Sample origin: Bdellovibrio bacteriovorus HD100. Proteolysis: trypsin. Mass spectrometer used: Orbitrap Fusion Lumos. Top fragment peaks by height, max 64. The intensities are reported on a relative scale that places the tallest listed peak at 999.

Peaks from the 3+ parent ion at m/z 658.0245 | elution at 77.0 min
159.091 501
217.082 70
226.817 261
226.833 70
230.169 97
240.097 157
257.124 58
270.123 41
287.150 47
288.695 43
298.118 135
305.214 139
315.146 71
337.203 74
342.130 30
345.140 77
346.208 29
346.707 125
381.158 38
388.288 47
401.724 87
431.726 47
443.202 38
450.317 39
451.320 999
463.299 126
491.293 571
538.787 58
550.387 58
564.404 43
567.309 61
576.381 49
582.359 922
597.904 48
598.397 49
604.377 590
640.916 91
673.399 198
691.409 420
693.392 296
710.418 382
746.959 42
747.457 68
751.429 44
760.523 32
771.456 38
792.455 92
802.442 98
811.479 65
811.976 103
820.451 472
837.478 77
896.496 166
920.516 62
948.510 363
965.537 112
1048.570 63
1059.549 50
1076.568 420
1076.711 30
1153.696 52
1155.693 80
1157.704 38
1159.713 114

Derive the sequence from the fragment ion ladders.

The precursor has m/z 658.0245 and charge 3+, which gives a neutral mass of 1971.052 Da.

y series, C-terminal residue first, counted from water plus a proton (19.018):
y1 451.320: +432.302 = K(+304.21)
y2 582.359: +131.039 = M
y3 710.418: +128.059 = Q
y4 896.496: +186.078 = W
The last y ion falls 1075.56 short of MH+, which corresponds to a gap, left open

With a proton (1.007) as the starting point, the b ladder from the N-terminus reads:
b1 491.293: +490.286 = W with the terminal +304.21
b2 604.377: +113.084 = L/I
b3 691.409: +87.032 = S
b4 820.451: +129.042 = E
b5 948.510: +128.059 = Q
b6 1076.568: +128.058 = Q

The match is [TMTpro]-WISEQQWQMK[TMTpro] (calculated mass 1971.053 Da). The steps do not tell L from I, so the letters chosen there are not shown by the ladders.

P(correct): 99%
Fragment assignments: 159.09 imm(W), 217.08 internal-SE, 257.12 internal-QQ, 287.15 internal-QW-CO, 305.21 intact tag, 315.15 internal-QW, 345.14 internal-SEQ, 443.20 internal-QQW, 451.32 y1+, 463.30 a1+, 491.29 b1+, 576.38 a2+, 582.36 y2+, 604.38 b2+, 673.40 b3-H2O+, 691.41 b3+, 693.39 y3-NH3+, 710.42 y3+, 792.46 a4+, 802.44 b4-H2O+, 820.45 b4+, 896.50 y4+, 920.52 a5+, 948.51 b5+, 1048.57 a6+, 1059.55 b6-NH3+, 1076.57 b6+